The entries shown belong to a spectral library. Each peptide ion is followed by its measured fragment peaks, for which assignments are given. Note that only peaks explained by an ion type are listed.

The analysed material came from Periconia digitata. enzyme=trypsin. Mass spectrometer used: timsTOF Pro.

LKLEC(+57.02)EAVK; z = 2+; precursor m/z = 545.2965
355.266	4	b3
403.163	1	internal LEC(+57.02)
480.246	2	y8-NH3²⁺
606.281	10	y5
644.339	1	b5
717.317	1	y6-H2O
735.330	37	y6
830.390	4	y7-H2O
844.419	10	b7
848.412	100	y7
943.494	4	b8
976.505	36	y8
1089.584	87	precursor
Estimated probability: 0.99

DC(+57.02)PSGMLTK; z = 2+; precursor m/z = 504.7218
248.065	1	a2
549.299	3	y5
587.286	3	internal PSGMLT
618.316	4	y6-H2O
636.334	9	y6
715.380	5	y7-H2O
733.386	100	y7
893.406	2	y8
Estimated probability: 0.98

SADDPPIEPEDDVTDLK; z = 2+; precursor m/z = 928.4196
389.128	4	b4
476.267	3	y4
486.181	6	b5
583.228	2	b6
678.306	3	b7-H2O
685.833	2	y12²⁺
690.357	2	y6
696.316	11	b7
783.366	1	y14-NH3²⁺
791.868	2	y14²⁺
807.348	2	b8-H2O
825.359	21	b8
1031.481	27	y9
1142.526	2	y10-H2O
1160.529	18	y10
1370.654	4	y12
1449.713	2	y13-H2O
1855.828	100	precursor
Estimated probability: 0.99

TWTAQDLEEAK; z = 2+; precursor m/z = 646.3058
260.136	6	a2
288.128	8	b2
357.174	1	internal QDL
389.179	2	b3
442.203	2	b4-H2O
476.234	3	y4
589.311	5	y5
595.783	5	y10²⁺
637.303	9	precursor-H2O²⁺
703.309	1	b6
704.345	11	y6
815.368	5	y7-NH3
832.399	16	y7
886.422	2	y8-NH3
903.438	28	y8
986.474	6	y9-H2O
1004.483	100	y9
1173.540	8	y10-NH3
1291.602	17	precursor
Estimated probability: 0.99